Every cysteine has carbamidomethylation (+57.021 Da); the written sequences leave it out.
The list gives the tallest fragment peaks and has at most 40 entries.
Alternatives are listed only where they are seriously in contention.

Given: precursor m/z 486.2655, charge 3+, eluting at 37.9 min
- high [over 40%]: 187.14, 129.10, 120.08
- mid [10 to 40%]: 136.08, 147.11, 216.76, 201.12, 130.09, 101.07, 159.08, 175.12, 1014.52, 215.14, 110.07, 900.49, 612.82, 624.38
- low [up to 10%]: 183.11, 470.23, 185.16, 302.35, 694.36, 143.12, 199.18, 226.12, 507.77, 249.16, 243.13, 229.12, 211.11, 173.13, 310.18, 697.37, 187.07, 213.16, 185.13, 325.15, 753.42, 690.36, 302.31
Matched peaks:
147.11	y1 +K
187.14	y3++ +LI
624.38	y5 +HN
753.42	y6 +E
900.49	y7 +F
507.77	y8++ +N
215.14	b2 +TL
129.10	y1-H2O
130.09	y1-NH3
612.82	y10-H2O++
201.12	internal-EV-CO
211.11	internal-EV-H2O
229.12	internal-EV
243.13	internal-LE
110.07	H immonium
120.08	F immonium
Call: TLEVNFEHNLIK (prob. 99%)
Calculated monoisotopic mass: 1455.7722 Da
Explained intensity: 59%
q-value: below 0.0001
Observed mass: 1455.775 Da

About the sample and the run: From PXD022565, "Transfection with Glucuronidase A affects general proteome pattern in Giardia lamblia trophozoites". In terms of species, the sample is from Giardia duodenalis assemblage B. Trophozoite pellets lysed in 8 M urea, reduced, alkylated, acetone precipitated, trypsin digested; 500 ng injected in triplicate on EASY-nLC 1000 C18 60 min gradient, Q Exactive HF, top-15 data-dependent acquisition. The sample: strain: WBC6; material: trophozoites; genotype: wild type (untransfected); medium: modified TYI-S-33. Digestion protease: trypsin. How were the spectra acquired? On Q Exactive HF, using HCD.